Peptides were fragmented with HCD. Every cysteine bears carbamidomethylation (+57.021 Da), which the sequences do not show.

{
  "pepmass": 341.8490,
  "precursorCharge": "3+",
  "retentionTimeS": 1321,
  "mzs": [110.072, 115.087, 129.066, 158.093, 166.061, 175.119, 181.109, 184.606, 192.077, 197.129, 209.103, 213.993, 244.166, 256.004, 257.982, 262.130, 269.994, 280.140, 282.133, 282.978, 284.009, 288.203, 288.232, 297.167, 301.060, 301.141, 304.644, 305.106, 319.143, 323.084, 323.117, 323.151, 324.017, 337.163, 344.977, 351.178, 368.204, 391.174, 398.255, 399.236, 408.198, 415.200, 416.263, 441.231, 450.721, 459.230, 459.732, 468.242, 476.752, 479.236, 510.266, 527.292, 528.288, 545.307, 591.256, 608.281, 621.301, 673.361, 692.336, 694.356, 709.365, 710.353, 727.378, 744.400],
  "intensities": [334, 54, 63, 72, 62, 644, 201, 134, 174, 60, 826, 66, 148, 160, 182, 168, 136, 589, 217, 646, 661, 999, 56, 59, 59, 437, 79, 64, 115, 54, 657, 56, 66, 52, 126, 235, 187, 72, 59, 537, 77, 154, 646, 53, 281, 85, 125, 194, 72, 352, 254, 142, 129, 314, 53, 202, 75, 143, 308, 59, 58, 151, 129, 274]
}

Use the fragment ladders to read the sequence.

Precursor m/z 341.8490 at 3+ works out to 1022.525 Da neutral mass.

y series, read from the C-terminus, beginning at water plus a proton (19.018):
y1 175.119: +156.101 = R
y2 288.203: +113.084 = L/I
y3 416.263: +128.060 = Q
y4 545.307: +129.044 = E
y5 673.361: +128.054 = Q
y6 744.400: +71.039 = A
Interval from the last y ion to the full peptide (MH+): 279.13 = an unread stretch

b series, reading in from the N-terminus, initial value a proton (1.007):
b 280.140: +279.133 = an unread stretch
b 351.178: +71.038 = A
b 479.236: +128.058 = Q
b 608.281: +129.045 = E
What is left from the last b ion to MH+ less water: 397.24 = an unread stretch

Sequence with mass gaps: <279.133>AQEQLR. Mass does not tell L from I, so L stands for either.

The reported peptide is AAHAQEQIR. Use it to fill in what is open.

279.133: AAH, 279.133 by calculation
Its calculated mass is 1022.526 Da, and the precursor gives 1022.525.

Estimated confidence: very high
Explained peaks:
- y1, 175.119
- y2, 288.203
- y3, 416.263
- y4, 545.307
- y5, 673.361
- y6, 744.400
- y7^2, 441.231
- y8^2, 476.752
- b3, 280.140
- b4, 351.178
- b5, 479.236
- b6, 608.281
- b6^2, 304.644
- y1-NH3, 158.093
- y3-NH3, 399.236
- y4-H2O, 527.292
- y6-NH3, 727.378
- y8-NH3^2, 468.242
- b3-H2O, 262.130
- b6-NH3, 591.256
- a2, 115.087
- AH-CO internal, 181.109
- AH internal, 209.103
- HAQ internal, 337.163
- AHAQ internal, 408.198
- immonium H, 110.072